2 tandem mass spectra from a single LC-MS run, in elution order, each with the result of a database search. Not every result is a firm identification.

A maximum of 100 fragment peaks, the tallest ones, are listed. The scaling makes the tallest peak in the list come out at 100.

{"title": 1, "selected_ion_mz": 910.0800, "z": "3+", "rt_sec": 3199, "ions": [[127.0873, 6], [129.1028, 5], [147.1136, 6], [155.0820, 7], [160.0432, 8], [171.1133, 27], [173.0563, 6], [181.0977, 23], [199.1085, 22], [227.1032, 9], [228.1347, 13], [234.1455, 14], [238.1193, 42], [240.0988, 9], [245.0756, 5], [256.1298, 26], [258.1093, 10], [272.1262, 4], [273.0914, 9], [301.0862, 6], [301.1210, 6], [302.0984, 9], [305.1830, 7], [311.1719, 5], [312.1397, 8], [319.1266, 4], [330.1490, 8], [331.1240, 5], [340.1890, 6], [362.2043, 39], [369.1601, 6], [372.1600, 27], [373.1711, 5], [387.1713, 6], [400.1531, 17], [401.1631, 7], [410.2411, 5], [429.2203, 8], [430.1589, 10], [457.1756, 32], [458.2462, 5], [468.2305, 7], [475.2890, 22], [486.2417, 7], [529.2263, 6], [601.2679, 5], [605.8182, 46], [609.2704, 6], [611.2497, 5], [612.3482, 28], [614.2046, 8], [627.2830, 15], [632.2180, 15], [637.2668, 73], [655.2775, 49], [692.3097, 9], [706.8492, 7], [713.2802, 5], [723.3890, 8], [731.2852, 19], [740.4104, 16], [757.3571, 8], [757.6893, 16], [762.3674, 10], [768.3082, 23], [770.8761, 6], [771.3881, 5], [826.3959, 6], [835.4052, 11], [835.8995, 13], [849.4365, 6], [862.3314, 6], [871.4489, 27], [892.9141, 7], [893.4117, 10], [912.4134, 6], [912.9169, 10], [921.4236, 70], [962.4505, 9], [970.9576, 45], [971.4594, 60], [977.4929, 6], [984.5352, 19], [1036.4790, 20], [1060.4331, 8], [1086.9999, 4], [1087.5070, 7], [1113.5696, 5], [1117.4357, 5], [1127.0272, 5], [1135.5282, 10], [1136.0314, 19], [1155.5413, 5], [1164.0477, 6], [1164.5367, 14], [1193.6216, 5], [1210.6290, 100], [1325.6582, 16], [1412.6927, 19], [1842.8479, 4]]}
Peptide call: (+42.01)-MEVGPTMVGDEQSDPELMQHLGASK (very high)
Bond coverage: 22 of 24
Peak identities: 127.0873 (internal GP-CO); 129.1028 (y1-H2O); 147.1136 (y1); 155.0820 (internal GP); 171.1133 (internal LG); 173.0563 (internal GD); 181.0977 (internal PT-H2O); 199.1085 (internal PT); 227.1032 (internal PE); 234.1455 (y2); 238.1193 (internal GPT-H2O); 240.0988 (internal EQ-H2O); 245.0756 (internal DE); 256.1298 (internal GPT); 258.1093 (internal EQ); 272.1262 (internal VGD); 302.0984 (internal GDE); 305.1830 (y3); 312.1397 (internal PTM-H2O); 330.1490 (internal PTM); 331.1240 (internal QSD); 340.1890 (internal PEL); 362.2043 (y4); 387.1713 (internal GPTM); 429.2203 (internal PTMV); 430.1589 (internal GDEQ); 475.2890 (y5); 486.2417 (internal PTMVG); 601.2679 (internal PTMVGD); 605.8182 (y11 2+); 612.3482 (y6); 706.8492 (y13 2+); 740.4104 (y7); 762.3674 (y14-NH3 2+); 770.8761 (y14 2+); 826.3959 (y15-H2O 2+); 835.4052 (y15 2+); 835.8995 (y15 2+ M+1); 871.4489 (y8); 892.9141 (y16 2+); 893.4117 (y16 2+ M+1); 912.4134 (y17-H2O 2+); 912.9169 (y17-NH3 2+); 921.4236 (y17 2+); 962.4505 (y18-NH3 2+); 970.9576 (y18 2+); 971.4594 (y18 2+ M+1); 984.5352 (y9); 1036.4790 (y19 2+); 1086.9999 (y20 2+); 1087.5070 (y20 2+ M+1); 1113.5696 (y10); 1135.5282 (y21 2+); 1136.0314 (y21 2+ M+1); 1164.0477 (y22 2+); 1210.6290 (y11); 1325.6582 (y12); 1412.6927 (y13)

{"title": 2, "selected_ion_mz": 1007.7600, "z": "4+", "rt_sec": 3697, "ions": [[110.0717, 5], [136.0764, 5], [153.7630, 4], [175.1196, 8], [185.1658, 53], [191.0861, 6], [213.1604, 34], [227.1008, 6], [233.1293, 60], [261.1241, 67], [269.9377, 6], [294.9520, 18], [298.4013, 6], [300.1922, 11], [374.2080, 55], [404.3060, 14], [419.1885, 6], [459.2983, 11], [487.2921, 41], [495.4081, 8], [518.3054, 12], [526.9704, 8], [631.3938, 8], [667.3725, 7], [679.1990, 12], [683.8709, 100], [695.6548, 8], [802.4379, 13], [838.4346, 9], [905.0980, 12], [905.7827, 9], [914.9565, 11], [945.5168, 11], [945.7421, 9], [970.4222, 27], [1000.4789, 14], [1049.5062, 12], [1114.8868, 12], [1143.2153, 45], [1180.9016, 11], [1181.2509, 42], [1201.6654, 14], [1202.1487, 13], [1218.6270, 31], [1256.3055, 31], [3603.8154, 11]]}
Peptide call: PYLLISTQIRMEVGPTMVGDEQSDPELMQHLGASKR with an M+1 precursor (low); or PYLLISTQIRMEVGPTMVGDEQ(+0.98)SDPELMQHLGASKR (very low)
Deamidation and a 13C precursor both add about 1 Da.
Peak identities (top candidate): 110.0717 (immonium H); 136.0764 (immonium Y); 175.1196 (y1); 233.1293 (a2); 261.1241 (b2); 374.2080 (b3); 459.2983 (a4); 487.2921 (b4); 518.3054 (y5); 631.3938 (y6); 683.8709 (y12 2+); 1143.2153 (y31 3+); 1256.3055 (y34 3+)

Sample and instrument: Taxon: Homo sapiens. Enzyme used for proteolysis: trypsin. Ions fragmented via HCD.